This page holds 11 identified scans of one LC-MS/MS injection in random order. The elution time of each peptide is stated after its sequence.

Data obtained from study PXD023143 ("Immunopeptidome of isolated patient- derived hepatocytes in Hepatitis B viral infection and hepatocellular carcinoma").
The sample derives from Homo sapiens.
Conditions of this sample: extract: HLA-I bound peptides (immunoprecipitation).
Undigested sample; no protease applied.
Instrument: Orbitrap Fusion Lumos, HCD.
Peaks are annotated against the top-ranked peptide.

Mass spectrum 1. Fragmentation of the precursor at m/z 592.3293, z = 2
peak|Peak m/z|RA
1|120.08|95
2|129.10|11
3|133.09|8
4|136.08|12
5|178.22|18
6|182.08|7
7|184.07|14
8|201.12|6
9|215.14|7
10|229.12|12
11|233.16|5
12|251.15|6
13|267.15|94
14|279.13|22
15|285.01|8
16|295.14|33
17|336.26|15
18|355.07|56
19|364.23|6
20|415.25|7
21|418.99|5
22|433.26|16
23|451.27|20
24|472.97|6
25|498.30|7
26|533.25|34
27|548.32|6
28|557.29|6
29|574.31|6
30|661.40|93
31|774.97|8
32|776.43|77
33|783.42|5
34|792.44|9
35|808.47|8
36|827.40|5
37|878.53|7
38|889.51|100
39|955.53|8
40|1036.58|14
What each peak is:
182.08  y1 +Y
279.13  y2 +P
548.32  y4 +RL
661.40  y5 +L
776.43  y6 +D
889.51  y7 +I
1036.58  y8 +F
295.14  b2 +FF
792.44  b6
267.15  a2
201.12  internal ID-CO
229.12  internal ID
498.30  internal IDLR
120.08  Imm-F
136.08  Imm-Y
Best match: FFIDLRLPY, 0.99
Retention time: 95.0 min

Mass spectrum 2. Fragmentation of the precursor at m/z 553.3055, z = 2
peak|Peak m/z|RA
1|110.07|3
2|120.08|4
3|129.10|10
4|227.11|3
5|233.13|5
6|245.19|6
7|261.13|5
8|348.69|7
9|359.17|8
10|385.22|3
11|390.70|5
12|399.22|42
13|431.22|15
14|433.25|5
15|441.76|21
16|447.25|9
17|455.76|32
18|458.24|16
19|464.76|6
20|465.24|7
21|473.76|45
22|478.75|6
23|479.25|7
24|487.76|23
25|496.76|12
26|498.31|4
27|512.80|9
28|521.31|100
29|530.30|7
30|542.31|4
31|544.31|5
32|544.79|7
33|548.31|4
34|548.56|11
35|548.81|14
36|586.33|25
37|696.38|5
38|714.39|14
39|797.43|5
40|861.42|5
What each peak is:
245.19  y2 +LL
359.17  b3 +SRD
458.24  b4 +V
586.33  b5 +K
714.39  b6 +Q
861.42  b7 +M(ox)
431.22  b7++
487.76  b8++ +L
227.11  b2-NH3
696.38  b6-H2O
348.69  b6-H2O++
797.43  b7-CH4SO
478.75  b8-H2O++
479.25  b8-NH3++
521.31  precursor-CH4SO++
544.31  precursor-H2O++
544.79  precursor-NH3++
Best match: SRDVKQM(ox)LL, 0.99
Retention time: 38.6 min

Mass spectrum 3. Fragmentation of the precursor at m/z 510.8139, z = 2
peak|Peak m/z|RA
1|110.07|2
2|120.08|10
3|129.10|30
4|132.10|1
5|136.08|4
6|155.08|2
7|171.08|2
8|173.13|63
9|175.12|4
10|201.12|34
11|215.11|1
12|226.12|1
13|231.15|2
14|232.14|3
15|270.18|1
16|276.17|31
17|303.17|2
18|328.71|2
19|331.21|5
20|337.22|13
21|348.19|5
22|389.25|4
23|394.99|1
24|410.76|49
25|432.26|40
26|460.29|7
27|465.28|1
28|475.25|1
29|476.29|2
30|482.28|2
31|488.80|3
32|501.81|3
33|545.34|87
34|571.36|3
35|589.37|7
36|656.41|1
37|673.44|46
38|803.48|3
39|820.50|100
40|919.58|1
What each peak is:
175.12  y1 +R
232.14  y2 +G
331.21  y3 +V
432.26  y4 +T
545.34  y5 +I
673.44  y6 +K
337.22  y6++
820.50  y7 +F
410.76  y7++
919.58  y8 +V
460.29  y8++
201.12  b2 +TV
348.19  b3 +F
476.29  b4 +K
589.37  b5 +I
215.11  y2-NH3
656.41  y6-NH3
328.71  y6-NH3++
803.48  y7-NH3
571.36  b5-H2O
173.13  a2
501.81  precursor-H2O++
276.17  internal FK
389.25  internal FKI
120.08  Imm-F
Best match: TVFKITVGR, 0.99
Retention time: 50.2 min

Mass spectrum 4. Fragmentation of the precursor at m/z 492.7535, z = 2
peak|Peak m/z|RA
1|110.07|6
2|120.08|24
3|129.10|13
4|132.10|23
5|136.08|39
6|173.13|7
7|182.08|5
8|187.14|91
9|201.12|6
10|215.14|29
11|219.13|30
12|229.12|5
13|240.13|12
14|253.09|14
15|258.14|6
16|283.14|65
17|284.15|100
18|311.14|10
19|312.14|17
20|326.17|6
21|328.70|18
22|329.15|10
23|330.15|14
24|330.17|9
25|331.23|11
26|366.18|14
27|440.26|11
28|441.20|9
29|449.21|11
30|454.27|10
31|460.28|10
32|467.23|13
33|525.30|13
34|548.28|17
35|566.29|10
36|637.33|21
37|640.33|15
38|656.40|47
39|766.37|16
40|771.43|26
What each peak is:
132.10  y1 +L
219.13  y2 +S
253.09  b2 +DH
366.18  b3 +L
467.23  b4 +T
566.29  b5 +V
637.33  b6 +A
766.37  b7 +E
201.12  y2-H2O
330.17  y3-H2O
449.21  b4-H2O
548.28  b5-H2O
110.07  Imm-H
Best match: DHLTVAESL, 0.99
Further peaks fit a co-eluting peptide: TLDPVEKAL, 2+, precursor 493.28. Ions: b2 215.14, y3 331.23, y4 460.28, y6 656.40, y7 771.43
Retention time: 54.8 min

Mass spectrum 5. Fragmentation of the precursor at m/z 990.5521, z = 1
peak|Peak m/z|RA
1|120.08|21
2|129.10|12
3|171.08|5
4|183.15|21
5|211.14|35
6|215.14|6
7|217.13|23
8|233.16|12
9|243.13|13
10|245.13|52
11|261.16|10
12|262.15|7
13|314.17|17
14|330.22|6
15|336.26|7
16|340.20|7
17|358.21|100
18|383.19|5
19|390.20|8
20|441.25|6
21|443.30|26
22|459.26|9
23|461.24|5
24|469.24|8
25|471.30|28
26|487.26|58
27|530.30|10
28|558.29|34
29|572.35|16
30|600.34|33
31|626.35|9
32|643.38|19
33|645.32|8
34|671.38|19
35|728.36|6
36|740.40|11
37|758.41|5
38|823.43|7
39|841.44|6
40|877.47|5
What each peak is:
877.47  y8
211.14  b2 +LP
358.21  b3 +F
471.30  b4 +L
600.34  b5 +E
671.38  b6 +A
758.41  b7 +S
215.14  y2-H2O
740.40  b7-H2O
841.44  b8-H2O
183.15  a2
330.22  a3
443.30  a4
572.35  a5
643.38  a6
217.13  internal PF-CO
233.16  internal FL-CO
243.13  internal LE
245.13  internal PF
261.16  internal FL
314.17  internal LEA
390.20  internal FLE
461.24  internal FLEA
487.26  internal PFLE
558.29  internal PFLEA
645.32  internal PFLEAS
120.08  Imm-F
Best match: LPFLEASTL, 0.99
Retention time: 88.5 min

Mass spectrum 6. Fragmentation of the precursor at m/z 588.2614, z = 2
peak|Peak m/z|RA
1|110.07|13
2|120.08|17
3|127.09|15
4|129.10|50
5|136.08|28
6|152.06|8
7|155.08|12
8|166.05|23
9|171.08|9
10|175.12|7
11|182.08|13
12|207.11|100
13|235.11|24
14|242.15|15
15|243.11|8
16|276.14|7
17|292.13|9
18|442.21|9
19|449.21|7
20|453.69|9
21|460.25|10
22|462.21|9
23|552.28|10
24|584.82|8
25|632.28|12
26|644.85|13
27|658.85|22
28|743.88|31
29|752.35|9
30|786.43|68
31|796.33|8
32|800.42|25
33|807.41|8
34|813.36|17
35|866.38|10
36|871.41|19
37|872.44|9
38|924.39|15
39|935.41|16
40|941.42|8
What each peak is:
182.08  y1 +Y
552.28  y4 +KNQ
813.36  y6 +NM(ox)
941.42  y7 +Q
235.11  b2 +SF
752.35  b6
866.38  b7 +N
292.13  y2-H2O
796.33  y6-NH3
924.39  y7-NH3
207.11  a2
120.08  Imm-F
136.08  Imm-Y
Best match: SFQNM(ox)KNQY, 0.99
Retention time: 31.4 min

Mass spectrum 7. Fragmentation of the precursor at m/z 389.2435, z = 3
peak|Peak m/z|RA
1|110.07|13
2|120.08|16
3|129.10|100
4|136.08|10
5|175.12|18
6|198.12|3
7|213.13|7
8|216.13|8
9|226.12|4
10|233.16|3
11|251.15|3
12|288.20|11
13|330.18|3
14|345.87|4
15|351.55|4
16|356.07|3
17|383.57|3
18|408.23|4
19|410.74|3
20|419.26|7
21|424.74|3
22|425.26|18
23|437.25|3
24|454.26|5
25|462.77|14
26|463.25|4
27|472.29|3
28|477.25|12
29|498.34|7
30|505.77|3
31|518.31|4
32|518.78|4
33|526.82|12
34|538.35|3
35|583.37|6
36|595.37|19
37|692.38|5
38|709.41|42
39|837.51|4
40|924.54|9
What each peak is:
175.12  y1 +R
288.20  y2 +L
425.26  y3 +H
213.13  y3++
538.35  y4 +I
595.37  y5 +G
709.41  y6 +N
837.51  y7 +K
419.26  y7++
924.54  y8 +S
462.77  y8++
526.82  y9++ +K
351.55  y9+++
408.23  y3-NH3
692.38  y6-NH3
410.74  y7-NH3++
454.26  y8-NH3++
518.31  y9-NH3++
383.57  precursor-NH3+++
198.12  internal KS-H2O
216.13  internal KS
251.15  internal IH
330.18  internal SKN
110.07  Imm-H
Best match: LKSKNGIHLR, 0.99
Retention time: 25.5 min

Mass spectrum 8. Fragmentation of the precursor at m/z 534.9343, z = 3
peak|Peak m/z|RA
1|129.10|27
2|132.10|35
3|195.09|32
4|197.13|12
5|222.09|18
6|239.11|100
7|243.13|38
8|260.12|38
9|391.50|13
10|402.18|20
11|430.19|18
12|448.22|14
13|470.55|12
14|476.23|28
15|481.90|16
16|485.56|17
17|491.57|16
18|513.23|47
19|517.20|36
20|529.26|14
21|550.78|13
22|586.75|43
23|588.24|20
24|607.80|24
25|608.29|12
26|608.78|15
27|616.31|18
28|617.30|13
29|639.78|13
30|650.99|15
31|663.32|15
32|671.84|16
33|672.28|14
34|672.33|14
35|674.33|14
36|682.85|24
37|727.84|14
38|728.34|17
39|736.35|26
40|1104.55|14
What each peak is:
132.10  y1 +L
682.85  y11++
239.11  b2 +TH
402.18  b3 +Y
517.20  b4 +D
588.24  b5 +A
550.78  b9++
607.80  b10++ +N
736.35  b12++ +QE
243.13  y2-H2O
674.33  y11-NH3++
663.32  b11-NH3++
727.84  b12-NH3++
529.26  precursor-NH3+++
728.34  b12-NH3++ isotope
Best match: THYDAKKQQNQEL, 0.99
Retention time: 22.4 min

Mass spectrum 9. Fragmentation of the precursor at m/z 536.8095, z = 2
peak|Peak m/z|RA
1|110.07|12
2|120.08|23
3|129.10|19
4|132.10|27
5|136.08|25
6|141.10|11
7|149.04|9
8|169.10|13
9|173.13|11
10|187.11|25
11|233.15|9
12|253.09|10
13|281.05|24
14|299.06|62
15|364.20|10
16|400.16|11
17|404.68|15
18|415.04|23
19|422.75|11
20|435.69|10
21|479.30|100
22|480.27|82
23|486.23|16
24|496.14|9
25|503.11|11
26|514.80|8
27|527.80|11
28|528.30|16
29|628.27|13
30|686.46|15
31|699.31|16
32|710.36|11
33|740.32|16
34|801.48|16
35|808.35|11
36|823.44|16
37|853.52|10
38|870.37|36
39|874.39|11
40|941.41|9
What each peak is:
132.10  y1 +L
233.15  y2 +T
686.46  y6
801.48  y7 +D
479.30  y8++ +R
364.20  b6++
710.36  b6-NH3
823.44  b7-NH3
527.80  precursor-H2O++
528.30  precursor-NH3++
Best match: DRDALRLTL, 0.99
Retention time: 61.4 min

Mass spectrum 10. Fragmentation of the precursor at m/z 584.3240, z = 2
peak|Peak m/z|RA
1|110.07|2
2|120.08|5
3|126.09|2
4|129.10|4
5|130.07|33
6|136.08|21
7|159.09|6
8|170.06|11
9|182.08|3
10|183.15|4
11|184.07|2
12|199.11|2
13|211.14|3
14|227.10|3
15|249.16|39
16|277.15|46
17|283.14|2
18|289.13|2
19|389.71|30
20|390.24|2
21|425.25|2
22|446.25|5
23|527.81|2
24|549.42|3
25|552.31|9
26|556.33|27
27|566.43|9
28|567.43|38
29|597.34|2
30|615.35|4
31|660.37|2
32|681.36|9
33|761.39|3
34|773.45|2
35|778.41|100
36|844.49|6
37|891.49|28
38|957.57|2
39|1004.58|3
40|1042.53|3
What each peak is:
182.08  y1 +Y
552.31  y4 +LTR
681.36  y5 +E
778.41  y6 +P
389.71  y6++
891.49  y7 +L
446.25  y7++
1004.58  y8 +L
277.15  b2 +YL
390.24  b3 +L
761.39  y6-NH3
249.16  a2
183.15  internal LP-CO
199.11  internal PE-CO
211.14  internal LP
227.10  internal PE
597.34  internal PELTR
136.08  Imm-Y
Best match: YLLPELTRY, 0.99
Retention time: 74.8 min

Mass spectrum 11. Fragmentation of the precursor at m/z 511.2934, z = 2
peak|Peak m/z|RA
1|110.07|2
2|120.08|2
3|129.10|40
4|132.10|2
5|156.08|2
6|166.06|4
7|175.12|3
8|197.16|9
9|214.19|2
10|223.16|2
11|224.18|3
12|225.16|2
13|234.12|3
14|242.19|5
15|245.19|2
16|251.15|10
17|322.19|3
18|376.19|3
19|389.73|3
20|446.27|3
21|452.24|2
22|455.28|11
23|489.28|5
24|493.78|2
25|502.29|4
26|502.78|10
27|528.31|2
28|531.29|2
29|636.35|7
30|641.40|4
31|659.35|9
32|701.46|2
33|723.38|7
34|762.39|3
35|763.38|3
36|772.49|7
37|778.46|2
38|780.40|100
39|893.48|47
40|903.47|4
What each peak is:
175.12  y1 +R
376.19  y3 +SN
489.28  y4 +L
636.35  y5 +F
723.38  y6 +S
780.40  y7 +G
893.48  y8 +I
242.19  b2 +KI
762.39  y7-H2O
763.38  y7-NH3
224.18  b2-H2O
225.16  b2-NH3
214.19  a2
502.29  precursor-H2O++
502.78  precursor-NH3++
120.08  Imm-F
Best match: KIGSFLSNR, 0.99
Further peaks fit a co-eluting peptide: IHAVTKQLL, 2+, precursor 511.82. Ions: y1 132.10, y2 245.19, b2 251.15, b3 322.19, y6 701.46, y7 772.49, b7 778.46
Retention time: 43.2 min